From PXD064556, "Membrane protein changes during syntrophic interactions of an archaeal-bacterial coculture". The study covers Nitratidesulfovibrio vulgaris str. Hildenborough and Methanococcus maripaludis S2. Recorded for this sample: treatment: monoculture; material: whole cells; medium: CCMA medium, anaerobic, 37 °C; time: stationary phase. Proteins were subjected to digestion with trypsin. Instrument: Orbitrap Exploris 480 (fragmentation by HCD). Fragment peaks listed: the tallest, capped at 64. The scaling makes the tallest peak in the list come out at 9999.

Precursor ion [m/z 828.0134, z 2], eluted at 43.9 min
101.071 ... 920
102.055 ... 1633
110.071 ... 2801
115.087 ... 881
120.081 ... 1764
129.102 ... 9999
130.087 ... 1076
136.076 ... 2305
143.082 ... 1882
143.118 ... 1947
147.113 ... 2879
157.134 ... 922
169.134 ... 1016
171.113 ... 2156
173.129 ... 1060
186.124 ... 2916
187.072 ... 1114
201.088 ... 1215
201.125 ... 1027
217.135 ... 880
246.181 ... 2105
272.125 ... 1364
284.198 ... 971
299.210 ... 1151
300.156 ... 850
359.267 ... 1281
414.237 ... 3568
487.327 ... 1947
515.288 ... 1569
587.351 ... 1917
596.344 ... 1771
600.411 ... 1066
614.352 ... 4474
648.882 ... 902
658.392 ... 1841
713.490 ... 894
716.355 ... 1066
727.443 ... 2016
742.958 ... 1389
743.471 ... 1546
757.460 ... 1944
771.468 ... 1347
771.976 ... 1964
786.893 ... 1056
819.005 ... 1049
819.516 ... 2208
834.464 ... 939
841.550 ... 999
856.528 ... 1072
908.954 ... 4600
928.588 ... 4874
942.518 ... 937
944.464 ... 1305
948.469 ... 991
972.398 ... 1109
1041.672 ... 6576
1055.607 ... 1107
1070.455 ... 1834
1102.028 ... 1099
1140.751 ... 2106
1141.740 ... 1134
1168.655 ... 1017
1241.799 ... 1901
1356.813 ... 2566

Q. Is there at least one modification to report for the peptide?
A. No, there is none to report.

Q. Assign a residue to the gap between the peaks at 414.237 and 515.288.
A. Observed difference: 101.051. Matching residue: threonine (T). Residue mass: 101.048.

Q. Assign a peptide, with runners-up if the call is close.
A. IGKDTVLSQIIQLVK [99%]

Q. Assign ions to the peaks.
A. 147.113 -> y1+ +K; 246.181 -> y2+ +V; 359.267 -> y3+ +L; 487.327 -> y4+ +Q; 600.411 -> y5+ +I; 713.490 -> y6+ +I; 841.550 -> y7+ +Q; 928.588 -> y8+ +S; 1041.672 -> y9+ +L; 1140.751 -> y10+ +V; 1241.799 -> y11+ +T; 1356.813 -> y12+ +D; 742.958 -> y13++ +K; 771.468 -> y14++ +G; 171.113 -> b2+ +IG; 299.210 -> b3+ +K; 414.237 -> b4+ +D; 515.288 -> b5+ +T; 614.352 -> b6+ +V; 727.443 -> b7+ +L; 942.518 -> b9+ +SQ; 1055.607 -> b10+ +I; 648.882 -> b12++ +IQ; 129.102 -> y1-H2O+; 130.087 -> y1-NH3+; 596.344 -> b6-H2O+; 143.118 -> a2+; 819.005 -> parent-H2O++; 173.129 -> TV-CO internal; 186.124 -> GK internal; 201.125 -> TV internal; 101.071 -> Imm-Q; 771.976 -> y14++ M+1

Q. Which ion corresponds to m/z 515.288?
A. The identity of the m/z 515.288 peak is b5+: the first 5 residues (IGKDT), charge 1+.

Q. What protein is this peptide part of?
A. Haloacid dehalogenase/epoxide hydrolase:ATPase, E1-E2 type:Heavy metal transport/detoxification protein (MMP1165, Q6LY28, Methanococcus maripaludis), residues 295 to 309.

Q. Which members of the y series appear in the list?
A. y1, y2, y3, y4, y5, y6, y7, y8, y9, y10, y11, y12, y13 and y14.